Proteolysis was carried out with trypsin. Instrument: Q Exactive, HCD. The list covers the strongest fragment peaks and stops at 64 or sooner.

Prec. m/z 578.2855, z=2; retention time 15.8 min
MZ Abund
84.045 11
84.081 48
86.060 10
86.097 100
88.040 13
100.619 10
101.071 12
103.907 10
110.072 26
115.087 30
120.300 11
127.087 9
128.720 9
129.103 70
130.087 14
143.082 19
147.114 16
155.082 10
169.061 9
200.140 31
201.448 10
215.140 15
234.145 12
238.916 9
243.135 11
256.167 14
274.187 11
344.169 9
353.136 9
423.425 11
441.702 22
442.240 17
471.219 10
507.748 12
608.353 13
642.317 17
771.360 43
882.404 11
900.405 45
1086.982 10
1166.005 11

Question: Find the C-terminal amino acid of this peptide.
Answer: Lysine, written K.

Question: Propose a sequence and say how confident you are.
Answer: AALEEAEHASK (0.99)

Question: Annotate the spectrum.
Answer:
86.097 imm(L/I)
129.103 y1-18
84.081 imm(K-17)
900.405 y8
771.360 y7
115.087 a2
110.072 imm(H)
441.702 y8-18(2+)
143.082 b2
642.317 y6
442.240 y4
147.114 y1
215.140 int(LE-28)
256.167 b3
130.087 y1-17
234.145 y2
243.135 int(LE)
84.045 imm(E-18)
882.404 y8-18

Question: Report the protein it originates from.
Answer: Rubredoxin (ANACAC_02981, B0MHL9, Anaerostipes caccae), residues 97 to 107.

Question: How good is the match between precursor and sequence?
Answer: Calculated m/z: 578.2857; error: -0.3 ppm.

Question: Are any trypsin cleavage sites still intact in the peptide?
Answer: Zero missed sites.